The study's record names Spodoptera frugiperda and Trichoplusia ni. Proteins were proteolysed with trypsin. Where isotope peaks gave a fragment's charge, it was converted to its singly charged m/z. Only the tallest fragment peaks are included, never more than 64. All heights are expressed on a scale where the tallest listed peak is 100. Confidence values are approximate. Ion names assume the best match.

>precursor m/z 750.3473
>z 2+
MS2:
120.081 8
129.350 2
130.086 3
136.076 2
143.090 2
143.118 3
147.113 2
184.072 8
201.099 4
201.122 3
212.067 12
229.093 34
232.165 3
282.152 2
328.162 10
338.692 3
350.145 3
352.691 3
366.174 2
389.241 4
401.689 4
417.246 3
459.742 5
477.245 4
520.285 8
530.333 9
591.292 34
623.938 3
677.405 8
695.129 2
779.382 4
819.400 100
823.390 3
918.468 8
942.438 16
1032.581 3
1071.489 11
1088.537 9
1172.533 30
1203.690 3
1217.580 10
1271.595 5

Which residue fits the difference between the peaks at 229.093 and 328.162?
The gap equals 99.069 and corresponds to valine (V), which has a residue mass of 99.068.

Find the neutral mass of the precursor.
1498.680 Da [(m/z − 1.00728) × 2].

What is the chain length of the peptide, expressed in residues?
A total of 12 residues.

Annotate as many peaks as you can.
| m/z | ion |
|---|---|
| 130.086 | y1-17 |
| 136.076 | imm Y |
| 147.113 | y1 |
| 201.099 | a2 |
| 212.067 | b2-17 |
| 229.093 | b2 |
| 328.162 | b3 |
| 389.241 | y3 |
| 520.285 | y4 |
| 779.382 | y6 |
| 942.438 | y7 |
| 1071.489 | y8 |
| 1172.533 | y9 |
| 1271.595 | y10 |

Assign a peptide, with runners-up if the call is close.
NNVTEYMQMLEK
Estimated confidence: confident

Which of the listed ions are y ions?
y1, y3, y4, y6, y7, y8, y9 and y10.

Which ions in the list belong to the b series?
b2 and b3.

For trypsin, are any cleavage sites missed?
None were missed.